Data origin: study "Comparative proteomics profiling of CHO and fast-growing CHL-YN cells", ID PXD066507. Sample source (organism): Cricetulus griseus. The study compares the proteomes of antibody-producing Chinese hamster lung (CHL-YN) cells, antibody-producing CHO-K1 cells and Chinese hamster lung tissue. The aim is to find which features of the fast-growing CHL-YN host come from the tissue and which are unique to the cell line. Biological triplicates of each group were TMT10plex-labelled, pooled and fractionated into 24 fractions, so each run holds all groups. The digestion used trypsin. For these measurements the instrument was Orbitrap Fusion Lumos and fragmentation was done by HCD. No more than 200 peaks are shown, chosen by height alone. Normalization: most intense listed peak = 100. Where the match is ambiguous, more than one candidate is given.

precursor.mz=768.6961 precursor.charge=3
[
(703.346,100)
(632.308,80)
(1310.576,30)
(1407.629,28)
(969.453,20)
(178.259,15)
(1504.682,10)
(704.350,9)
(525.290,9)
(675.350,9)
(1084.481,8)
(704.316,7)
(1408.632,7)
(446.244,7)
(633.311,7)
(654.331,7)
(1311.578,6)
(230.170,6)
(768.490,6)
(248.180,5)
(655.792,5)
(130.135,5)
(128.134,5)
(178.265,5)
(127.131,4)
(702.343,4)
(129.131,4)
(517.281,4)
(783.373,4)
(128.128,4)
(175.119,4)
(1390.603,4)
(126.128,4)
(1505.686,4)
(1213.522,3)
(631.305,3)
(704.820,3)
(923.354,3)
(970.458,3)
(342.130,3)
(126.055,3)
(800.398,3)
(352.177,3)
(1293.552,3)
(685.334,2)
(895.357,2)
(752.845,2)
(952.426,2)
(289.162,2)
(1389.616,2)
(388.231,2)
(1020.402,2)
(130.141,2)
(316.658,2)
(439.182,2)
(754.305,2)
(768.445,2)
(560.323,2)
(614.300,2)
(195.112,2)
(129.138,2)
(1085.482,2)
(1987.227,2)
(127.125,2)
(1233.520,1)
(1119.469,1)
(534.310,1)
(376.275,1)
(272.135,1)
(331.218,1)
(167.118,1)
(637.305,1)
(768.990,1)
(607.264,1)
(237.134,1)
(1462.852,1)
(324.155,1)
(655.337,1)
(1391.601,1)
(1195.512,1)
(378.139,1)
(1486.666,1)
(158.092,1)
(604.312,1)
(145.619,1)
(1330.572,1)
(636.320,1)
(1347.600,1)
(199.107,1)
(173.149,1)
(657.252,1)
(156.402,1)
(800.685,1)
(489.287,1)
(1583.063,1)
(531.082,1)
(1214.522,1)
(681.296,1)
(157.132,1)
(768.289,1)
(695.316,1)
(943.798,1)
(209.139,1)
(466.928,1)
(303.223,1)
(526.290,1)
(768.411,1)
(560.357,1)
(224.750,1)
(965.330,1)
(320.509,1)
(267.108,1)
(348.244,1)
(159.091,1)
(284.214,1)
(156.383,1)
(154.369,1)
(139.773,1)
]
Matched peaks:
b5: 703.346
b4: 632.308
y10: 1310.576
y11: 1407.629
y7: 969.453
y12: 1504.682
b5 M+1: 704.350
y4: 525.290
a5: 675.350
y8: 1084.481
y11++: 704.316
y11 M+1: 1408.632
b2: 446.244
b4 M+1: 633.311
y5: 654.331
y10 M+1: 1311.578
intact tag: 230.170
y10++: 655.792
tag reporter: 130.135
tag reporter: 128.134
tag reporter: 127.131
tag reporter: 129.131
b3: 517.281
y6: 783.373
tag reporter: 128.128
y1: 175.119
y11-NH3: 1390.603
tag reporter: 126.128
y12 M+1: 1505.686
y9: 1213.522
y11++ M+1: 704.820
y7 M+1: 970.458
PED internal: 342.130
b6: 800.398
y10-NH3: 1293.552
b5-H2O: 685.334
y12++: 752.845
y7-NH3: 952.426
y2: 289.162
y11-H2O: 1389.616
y3: 388.231
tag reporter: 130.141
PPED internal: 439.182
PPEDWE internal: 754.305
b4-H2O: 614.300
PP internal: 195.112
tag reporter: 129.138
y8 M+1: 1085.482
tag reporter: 127.125
y2-NH3: 272.135
b1: 331.218
PP-CO internal: 167.118
y5-NH3: 637.305
y9++: 607.264
HV internal: 237.134
PPE internal: 324.155
y5 M+1: 655.337
y11-NH3 M+1: 1391.601
y9-H2O: 1195.512
y12-H2O: 1486.666
y1-NH3: 158.092
a4: 604.312
y5-H2O: 636.320
PEDWE internal: 657.252
a3: 489.287
y9 M+1: 1214.522
y11-H2O++: 695.316
HV-CO internal: 209.139
a1: 303.223
y4 M+1: 526.290
EH internal: 267.108
imm. W: 159.091
Call: [TMT6plex]-TDADAPPPPEDWEEHVNR
Reliability: 99%
Mods: a TMT 6/10/11-plex tag on the N-terminus | Monoisotopic mass: 2303.0657 Da | Precursor mass error: +0.3 ppm | Explained intensity: 84% | Protein: KAT8 regulatory NSL complex subunit 3 (Kansl3, A0A8C2LDG4) | Precursor neutral mass: 2303.066 Da | Residues whose order the peaks leave open: none